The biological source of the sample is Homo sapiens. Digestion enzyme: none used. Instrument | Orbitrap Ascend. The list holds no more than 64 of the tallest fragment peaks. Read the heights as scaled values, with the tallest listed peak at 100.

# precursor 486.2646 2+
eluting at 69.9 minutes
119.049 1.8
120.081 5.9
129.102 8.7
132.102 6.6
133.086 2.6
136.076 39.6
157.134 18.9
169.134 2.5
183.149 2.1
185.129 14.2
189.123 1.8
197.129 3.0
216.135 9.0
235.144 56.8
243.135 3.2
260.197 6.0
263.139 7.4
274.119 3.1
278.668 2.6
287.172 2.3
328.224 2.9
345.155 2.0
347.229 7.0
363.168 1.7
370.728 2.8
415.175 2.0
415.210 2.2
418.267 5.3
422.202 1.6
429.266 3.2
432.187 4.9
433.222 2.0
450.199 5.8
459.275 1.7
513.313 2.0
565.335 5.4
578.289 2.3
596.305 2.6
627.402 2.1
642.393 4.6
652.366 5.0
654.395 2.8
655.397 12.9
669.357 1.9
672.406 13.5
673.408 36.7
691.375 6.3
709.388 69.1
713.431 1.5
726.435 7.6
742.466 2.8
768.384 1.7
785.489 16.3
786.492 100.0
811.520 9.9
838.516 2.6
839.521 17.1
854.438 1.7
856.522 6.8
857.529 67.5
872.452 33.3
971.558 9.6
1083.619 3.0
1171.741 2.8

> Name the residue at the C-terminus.
L/I (leucine or isoleucine).

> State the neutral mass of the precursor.
970.515 Da. Working: subtract the proton mass 1.00728 from the m/z, then multiply by 2.

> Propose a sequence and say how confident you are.
VYGSFASKL [99%]

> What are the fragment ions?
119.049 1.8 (?)
120.081 5.9 (imm. F)
129.102 8.7 (?)
132.102 6.6 (y1)
133.086 2.6 (?)
136.076 39.6 (imm. Y)
157.134 18.9 (?)
169.134 2.5 (?)
183.149 2.1 (?)
185.129 14.2 (?)
189.123 1.8 (?)
197.129 3.0 (?)
216.135 9.0 (?)
235.144 56.8 (a2)
243.135 3.2 (?)
260.197 6.0 (y2)
263.139 7.4 (b2)
274.119 3.1 (?)
278.668 2.6 (?)
287.172 2.3 (internal ASK)
328.224 2.9 (?)
345.155 2.0 (?)
347.229 7.0 (y3)
363.168 1.7 (internal GSFA)
370.728 2.8 (?)
415.175 2.0 (?)
415.210 2.2 (?)
418.267 5.3 (y4)
422.202 1.6 (?)
429.266 3.2 (?)
432.187 4.9 (?)
433.222 2.0 (?)
450.199 5.8 (?)
459.275 1.7 (?)
513.313 2.0 (?)
565.335 5.4 (y5)
578.289 2.3 (?)
596.305 2.6 (?)
627.402 2.1 (?)
642.393 4.6 (?)
652.366 5.0 (y6)
654.395 2.8 (?)
655.397 12.9 (?)
669.357 1.9 (?)
672.406 13.5 (?)
673.408 36.7 (?)
691.375 6.3 (y7-H2O)
709.388 69.1 (y7)
713.431 1.5 (?)
726.435 7.6 (?)
742.466 2.8 (?)
768.384 1.7 (?)
785.489 16.3 (?)
786.492 100.0 (?)
811.520 9.9 (?)
838.516 2.6 (?)
839.521 17.1 (?)
854.438 1.7 (y8-H2O)
856.522 6.8 (?)
857.529 67.5 (?)
872.452 33.3 (y8)
971.558 9.6 (?)
1083.619 3.0 (?)
1171.741 2.8 (?)
Probably mixed in: IAISRTPVL, 2+, precursor 485.31. Ions: 185.129 [b2], 328.224 [y3], 642.393 [b6], 672.406 [y6], 785.489 [y7], 838.516 [b8], 856.522 [y8]